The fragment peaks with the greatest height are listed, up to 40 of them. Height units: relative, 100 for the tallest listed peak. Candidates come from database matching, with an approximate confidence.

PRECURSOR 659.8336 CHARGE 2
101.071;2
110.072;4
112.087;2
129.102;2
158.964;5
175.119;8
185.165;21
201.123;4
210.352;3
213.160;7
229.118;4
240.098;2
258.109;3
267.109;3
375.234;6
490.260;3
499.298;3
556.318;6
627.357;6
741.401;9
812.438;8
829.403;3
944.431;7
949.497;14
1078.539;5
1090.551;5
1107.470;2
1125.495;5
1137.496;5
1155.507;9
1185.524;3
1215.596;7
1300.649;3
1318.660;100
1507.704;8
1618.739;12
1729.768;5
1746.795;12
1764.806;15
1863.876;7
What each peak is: 175.119 y1; 375.234 y3; 490.260 y4; 1090.551 y9; 229.118 b2; 829.403 b7; 944.431 b8; 201.123 a2; 1318.660 parent; 112.087 imm(R-NH3)
Interpretation: VEISREDDTVR (confidence 90%)
PTMs: none
Calculated monoisotopic mass: 1317.6525 Da
Error: +0.1 ppm
Share of listed intensity explained: 42%
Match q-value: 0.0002
Organism: Candidatus Nitrosocaldus
Neutral mass: 1317.653 Da

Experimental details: The sample derives from Candidatus Nitrosocaldus cavascurensis. Sample conditions: material: cell membrane fraction; medium: freshwater medium with 1 mM ammonium chloride and 1 mM pyruvate; setting: bioreactor batch culture at 68 °C, pH 7.0; extract: n-dodecyl-beta-D-maltoside solubilized membrane proteins, blue-native PAGE gel bands. Protease: trypsin. Instrument used: Q Exactive HF. These are deconvoluted peaks, so an ion of higher charge, the precursor included, can appear at its 1+ m/z.